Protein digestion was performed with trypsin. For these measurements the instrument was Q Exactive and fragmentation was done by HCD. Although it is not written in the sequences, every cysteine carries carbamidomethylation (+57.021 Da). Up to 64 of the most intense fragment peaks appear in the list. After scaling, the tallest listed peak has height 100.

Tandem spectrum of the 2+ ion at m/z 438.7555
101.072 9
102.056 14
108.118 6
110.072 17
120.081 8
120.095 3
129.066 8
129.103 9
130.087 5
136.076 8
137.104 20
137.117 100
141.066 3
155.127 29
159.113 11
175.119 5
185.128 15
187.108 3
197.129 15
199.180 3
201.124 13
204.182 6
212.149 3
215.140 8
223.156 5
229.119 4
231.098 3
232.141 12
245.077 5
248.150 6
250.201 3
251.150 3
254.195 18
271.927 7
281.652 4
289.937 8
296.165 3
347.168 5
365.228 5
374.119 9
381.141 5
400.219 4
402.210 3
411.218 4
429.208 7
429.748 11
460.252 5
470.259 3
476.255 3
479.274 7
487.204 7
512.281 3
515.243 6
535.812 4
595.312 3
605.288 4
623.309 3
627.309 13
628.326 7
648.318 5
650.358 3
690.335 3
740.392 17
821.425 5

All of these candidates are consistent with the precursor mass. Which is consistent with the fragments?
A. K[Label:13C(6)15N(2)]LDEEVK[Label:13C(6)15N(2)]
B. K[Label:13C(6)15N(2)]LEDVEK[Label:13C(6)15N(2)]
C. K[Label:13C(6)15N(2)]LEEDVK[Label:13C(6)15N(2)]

K[Label:13C(6)15N(2)]LDEEVK[Label:13C(6)15N(2)], choice A. b and y ions matched in the spectrum: 8 for A, 4 for B and 6 for C.

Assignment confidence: 99%
Peak assignments:
y1	155.127
y2	254.195
y4	512.281
y5	627.309
y6	740.392
b2	250.201
b3	365.228
b5	623.309
y1-H2O	137.117
b4-H2O	476.255
p-H2O^2	429.748
immonium E	102.056